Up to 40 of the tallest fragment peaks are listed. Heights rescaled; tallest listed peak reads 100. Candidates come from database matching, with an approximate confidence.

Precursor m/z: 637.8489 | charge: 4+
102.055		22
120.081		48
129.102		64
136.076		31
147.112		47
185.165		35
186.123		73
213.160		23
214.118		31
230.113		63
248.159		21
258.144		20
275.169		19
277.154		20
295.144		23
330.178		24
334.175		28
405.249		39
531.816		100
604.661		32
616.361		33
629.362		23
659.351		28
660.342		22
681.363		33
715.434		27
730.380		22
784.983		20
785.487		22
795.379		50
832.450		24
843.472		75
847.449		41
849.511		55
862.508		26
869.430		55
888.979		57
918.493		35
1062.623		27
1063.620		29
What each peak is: 102.055 -> imm(E) | 120.081 -> imm(F) | 129.102 -> y1-H2O | 147.112 -> y1 | 258.144 -> y3-NH3 | 275.169 -> y3 | 330.178 -> b6 2+ | 616.361 -> y6 | 659.351 -> b6 | 715.434 -> y7 | 730.380 -> b14 2+ | 862.508 -> y8 | 888.979 -> y17 2+
Shortlist:
#1 TGKFPQISATNKGEVQFVDLIGAK | 0.90
Mods: none
Monoisotopic mass: 2547.3697 Da
Error: -1.3 ppm
Share of listed intensity explained: 30%
Backbone bonds with an ion: 8 of 23
Measured neutral mass: 2547.366 Da

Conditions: The proteins had been digested by trypsin. MS instrument: Orbitrap Exploris 480 | fragmentation: HCD.